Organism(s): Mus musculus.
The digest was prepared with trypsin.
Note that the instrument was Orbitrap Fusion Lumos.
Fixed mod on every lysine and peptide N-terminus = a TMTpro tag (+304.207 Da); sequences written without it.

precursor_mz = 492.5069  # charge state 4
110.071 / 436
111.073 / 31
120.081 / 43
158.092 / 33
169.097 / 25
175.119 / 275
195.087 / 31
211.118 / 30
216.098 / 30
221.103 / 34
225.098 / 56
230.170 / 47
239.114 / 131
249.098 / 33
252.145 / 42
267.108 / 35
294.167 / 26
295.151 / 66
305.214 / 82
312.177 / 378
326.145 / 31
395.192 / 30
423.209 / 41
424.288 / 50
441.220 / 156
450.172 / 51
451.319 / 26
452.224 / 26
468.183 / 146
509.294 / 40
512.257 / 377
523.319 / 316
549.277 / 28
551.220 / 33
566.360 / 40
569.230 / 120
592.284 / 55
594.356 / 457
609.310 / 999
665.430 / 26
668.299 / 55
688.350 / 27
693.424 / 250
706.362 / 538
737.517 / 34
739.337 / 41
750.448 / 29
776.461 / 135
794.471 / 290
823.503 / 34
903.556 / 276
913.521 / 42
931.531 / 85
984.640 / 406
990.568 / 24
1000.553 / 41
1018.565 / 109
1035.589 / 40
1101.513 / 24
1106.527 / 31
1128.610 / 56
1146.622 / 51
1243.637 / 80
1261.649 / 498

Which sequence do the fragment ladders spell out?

The neutral mass of the precursor (m/z 492.5069, 4+) is 1965.998 Da.

For the y series, read from the C-terminus and start from water plus a proton (19.018):
y1 175.119: +156.101 = R
y2 312.177: +137.058 = H
y3 441.220: +129.043 = E
y4 512.257: +71.037 = A
y5 609.310: +97.053 = P
y6 706.362: +97.052 = P
Last y ion to MH+: 1260.64 = unidentified residues

The b ladder begins at 1.007 (a proton) and is read from the N-terminus:
b2 523.319: +522.312 = a gap, perhaps A + F, after taking off the terminal +304.21
b3 594.356: +71.037 = A
b4 693.424: +99.068 = V
b5 794.471: +101.047 = T
b6 931.531: +137.060 = H
b7 1018.565: +87.034 = S
b8 1146.622: +128.057 = Q
b9 1261.649: +115.027 = D

Result: [522.312 Da]AVTHSQDPPAEHR, incomplete where a mass is shown.

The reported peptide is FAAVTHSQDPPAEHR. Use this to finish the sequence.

522.312 Da is [+304.2071]-FA, whose residues add up to 522.313.
Whole peptide: calculated 1965.998 Da, measured 1965.998.

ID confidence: 0.99
What each peak is:
  110.07 imm(H)
  111.07 imm(H) iso1
  120.08 imm(F)
  158.09 y(1)-NH3
  169.10 internal-PA
  175.12 y(1)
  211.12 internal-TH-CO
  216.10 internal-SQ
  221.10 internal-TH-H2O
  225.10 internal-HS
  239.11 internal-TH
  249.10 internal-EH-H2O
  267.11 internal-EH
  294.17 y(2)-H2O
  295.15 y(2)-NH3
  305.21 cleaved tag
  312.18 y(2)
  326.15 internal-THS
  395.19 internal-PPAE
  423.21 y(3)-H2O
  424.29 a(1)
  441.22 y(3)
  468.18 internal-HSQD
  512.26 y(4)
  523.32 b(2)
  566.36 a(3)
  592.28 y(5)-NH3
  594.36 b(3)
  609.31 y(5)
  665.43 a(4)
  688.35 y(6)-H2O
  693.42 b(4)
  706.36 y(6)
  776.46 b(5)-H2O
  794.47 b(5)
  913.52 b(6)-H2O
  931.53 b(6)
  990.57 a(7)
  1000.55 b(7)-H2O
  1018.57 b(7)
  1128.61 b(8)-H2O
  1146.62 b(8)
  1243.64 b(9)-H2O
  1261.65 b(9)